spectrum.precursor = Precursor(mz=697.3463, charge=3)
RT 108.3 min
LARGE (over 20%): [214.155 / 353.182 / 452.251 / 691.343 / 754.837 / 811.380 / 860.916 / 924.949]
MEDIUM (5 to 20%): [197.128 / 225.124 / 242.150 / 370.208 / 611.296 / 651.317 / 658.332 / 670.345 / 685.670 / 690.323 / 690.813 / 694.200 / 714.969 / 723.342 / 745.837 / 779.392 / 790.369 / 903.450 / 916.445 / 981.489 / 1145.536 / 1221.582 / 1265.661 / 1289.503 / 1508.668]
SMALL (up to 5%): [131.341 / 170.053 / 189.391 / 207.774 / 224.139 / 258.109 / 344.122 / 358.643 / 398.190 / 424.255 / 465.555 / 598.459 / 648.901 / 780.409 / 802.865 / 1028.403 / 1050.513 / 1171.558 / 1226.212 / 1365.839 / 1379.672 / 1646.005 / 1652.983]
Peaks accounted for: [(214.155, "a2"), (224.139, "b2-H2O"), (225.124, "b2-NH3"), (242.150, "b2"), (353.182, "b3-NH3"), (370.208, "b3"), (452.251, "b4-NH3"), (670.345, "b11²⁺"), (690.323, "y11²⁺"), (691.343, "precursor-H2O³⁺"), (745.837, "y12-H2O²⁺"), (754.837, "y12²⁺"), (779.392, "b13²⁺"), (802.865, "y13-NH3²⁺"), (811.380, "y13²⁺"), (860.916, "y14²⁺"), (916.445, "y15-NH3²⁺"), (924.949, "y15²⁺"), (981.489, "y16²⁺"), (1145.536, "y9"), (1508.668, "y12")]
Interpretation: QLQVIESFEKHAM[+15.9949]TNAK[+100.0160]
ID confidence: 0.95
Not ruled out: QLQVIESFEK[+100.0160]HAM[+15.9949]TNAK [0.05]
PTMs: oxidation on M13 and succinylation on K17
Elemental formula: C90H144N24O31S
Calculated mass: 2089.0150 Da
Explained intensity: 72%
Bond coverage: 9 of 16
Protein match: ATP synthase subunit d, mitochondrial (ATP7, P30902)
Residues: 89-105
Species: Saccharomyces cerevisiae
Measured neutral mass: 2089.017 Da
Order taken from the database: S7-F8, E9-H11, A12-M13, T14-K17

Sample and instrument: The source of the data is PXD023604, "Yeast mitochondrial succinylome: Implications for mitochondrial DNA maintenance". The sample was obtained from Saccharomyces cerevisiae. Digestion enzyme: trypsin. Setup: LTQ Orbitrap Elite, HCD.